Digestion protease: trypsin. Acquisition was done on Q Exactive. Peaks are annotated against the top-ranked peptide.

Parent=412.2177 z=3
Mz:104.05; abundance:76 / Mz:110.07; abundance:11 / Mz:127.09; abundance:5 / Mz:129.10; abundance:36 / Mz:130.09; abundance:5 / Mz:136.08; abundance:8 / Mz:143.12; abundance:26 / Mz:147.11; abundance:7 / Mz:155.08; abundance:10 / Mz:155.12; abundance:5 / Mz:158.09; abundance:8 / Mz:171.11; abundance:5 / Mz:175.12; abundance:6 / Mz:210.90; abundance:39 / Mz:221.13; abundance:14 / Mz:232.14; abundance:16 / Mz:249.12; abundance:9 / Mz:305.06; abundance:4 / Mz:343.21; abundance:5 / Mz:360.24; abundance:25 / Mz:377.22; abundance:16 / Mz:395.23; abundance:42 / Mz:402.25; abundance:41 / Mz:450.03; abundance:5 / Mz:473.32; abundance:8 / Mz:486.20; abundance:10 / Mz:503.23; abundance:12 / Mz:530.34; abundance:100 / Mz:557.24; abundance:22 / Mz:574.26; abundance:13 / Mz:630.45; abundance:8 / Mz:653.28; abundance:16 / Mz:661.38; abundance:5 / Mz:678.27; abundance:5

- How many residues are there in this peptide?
  The peptide is 11 residues long.

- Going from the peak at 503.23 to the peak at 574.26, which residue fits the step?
  Spacing 71.03 -> alanine (A), residue mass 71.04.

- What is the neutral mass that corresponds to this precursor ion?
  It is 1233.631 Da, since (m/z − 1.00728) × 3 gives that value.

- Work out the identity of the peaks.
  y1	147.11
y3	360.24
y4	473.32
y5	530.34
y6	661.38
b4	503.23
b5	574.26
y1-H2O	129.10
y1-NH3	130.09
y3-NH3	343.21
b4-NH3	486.20
b5-NH3	557.24
int(GL-CO)	143.12
int(GL)	171.11
imm(M)	104.05

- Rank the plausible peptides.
  KMENAMGLGRK - confident

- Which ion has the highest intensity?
  The ion observed at m/z 530.34 is y5. It represents the last 5 residues (GLGRK), charge 1+.

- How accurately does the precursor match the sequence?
  From the calculated m/z, 412.2180, an error of -0.7 ppm follows.

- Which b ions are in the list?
  b4 and b5.

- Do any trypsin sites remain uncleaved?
  Missed cleavage count: 2; located after K1 and R10.